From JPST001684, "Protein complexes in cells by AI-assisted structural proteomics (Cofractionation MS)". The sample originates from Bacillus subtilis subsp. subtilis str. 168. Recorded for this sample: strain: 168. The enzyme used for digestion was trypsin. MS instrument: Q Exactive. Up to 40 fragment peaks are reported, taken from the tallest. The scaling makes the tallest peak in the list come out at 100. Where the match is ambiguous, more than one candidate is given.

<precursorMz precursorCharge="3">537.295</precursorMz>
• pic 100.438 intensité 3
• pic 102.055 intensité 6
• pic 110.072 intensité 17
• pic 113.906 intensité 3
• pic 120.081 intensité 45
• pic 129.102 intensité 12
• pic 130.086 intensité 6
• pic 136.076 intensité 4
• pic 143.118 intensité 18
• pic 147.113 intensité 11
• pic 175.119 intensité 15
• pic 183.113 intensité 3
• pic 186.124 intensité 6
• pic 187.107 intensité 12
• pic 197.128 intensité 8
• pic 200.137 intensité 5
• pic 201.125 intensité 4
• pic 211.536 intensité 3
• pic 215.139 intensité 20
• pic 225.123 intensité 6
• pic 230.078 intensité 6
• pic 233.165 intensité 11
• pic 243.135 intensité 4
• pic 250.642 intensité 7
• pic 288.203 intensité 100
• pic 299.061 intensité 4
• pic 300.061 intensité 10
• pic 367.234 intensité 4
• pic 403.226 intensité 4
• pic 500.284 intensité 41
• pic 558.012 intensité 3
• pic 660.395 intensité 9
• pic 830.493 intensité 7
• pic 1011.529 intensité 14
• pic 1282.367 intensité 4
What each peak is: [(175.119, "y1"), (288.203, "y2"), (403.226, "y3"), (500.284, "y4"), (250.642, "y4^2"), (1011.529, "b9"), (233.165, "a2"), (197.128, "int(VP)"), (110.072, "immonium H"), (120.081, "immonium F")]
Candidates, best first:
1. FIIHTDGLNVPDIR (90%)
Modified residues: none | Formula: C73H116N20O21 | Monoisotopic mass: 1608.8624 Da | Source protein: Phosphoserine phosphatase RsbX (rsbX, P17906)